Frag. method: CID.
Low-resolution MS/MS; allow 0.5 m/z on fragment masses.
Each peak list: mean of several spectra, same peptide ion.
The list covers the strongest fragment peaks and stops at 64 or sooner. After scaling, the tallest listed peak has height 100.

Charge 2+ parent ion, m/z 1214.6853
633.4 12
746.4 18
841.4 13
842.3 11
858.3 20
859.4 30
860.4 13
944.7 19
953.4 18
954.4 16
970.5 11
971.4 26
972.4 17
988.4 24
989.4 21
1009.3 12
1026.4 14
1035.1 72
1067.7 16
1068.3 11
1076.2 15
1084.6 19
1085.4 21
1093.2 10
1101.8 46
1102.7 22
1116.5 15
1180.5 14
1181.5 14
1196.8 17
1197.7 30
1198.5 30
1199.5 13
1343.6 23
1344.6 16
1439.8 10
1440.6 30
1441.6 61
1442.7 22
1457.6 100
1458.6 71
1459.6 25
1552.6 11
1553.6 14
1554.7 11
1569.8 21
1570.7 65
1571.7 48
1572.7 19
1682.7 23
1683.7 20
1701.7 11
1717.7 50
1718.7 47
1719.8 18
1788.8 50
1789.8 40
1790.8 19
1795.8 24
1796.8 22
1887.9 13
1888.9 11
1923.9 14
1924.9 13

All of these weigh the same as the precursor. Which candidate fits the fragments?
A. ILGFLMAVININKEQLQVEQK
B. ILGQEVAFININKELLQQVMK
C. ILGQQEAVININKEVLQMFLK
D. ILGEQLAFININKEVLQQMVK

The answer is B. Matched ions (b and y): 4 for A, 26 for B, 5 for C and 11 for D.

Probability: 0.99
Ion assignments: 841.4 is y7-H2O+ or b8-NH3+, 858.3 is b8+, 859.4 is y7+, 860.4 is y7+ 13C, 953.4 is b9-H2O+, 971.4 is b9+, 972.4 is b9+ 13C, 988.4 is y8+, 1026.4 is b18++, 1068.3 is b10-NH3+, 1085.4 is b10+, 1101.8 is y19++, 1116.5 is y9+, 1180.5 is b11-H2O+, 1198.5 is b11+, 1199.5 is b11+ 13C, 1343.6 is y11+, 1344.6 is y11+ 13C, 1440.6 is b13+, 1457.6 is y12+, 1458.6 is y12+ 13C, 1569.8 is b14+, 1570.7 is y13+, 1571.7 is y13+ 13C, 1682.7 is b15+, 1683.7 is b15+ 13C, 1717.7 is y14+, 1718.7 is y14+ 13C, 1788.8 is y15+, 1789.8 is y15+ 13C, 1795.8 is b16+, 1796.8 is b16+ 13C, 1887.9 is y16+, 1888.9 is y16+ 13C, 1923.9 is b17+, 1924.9 is b17+ 13C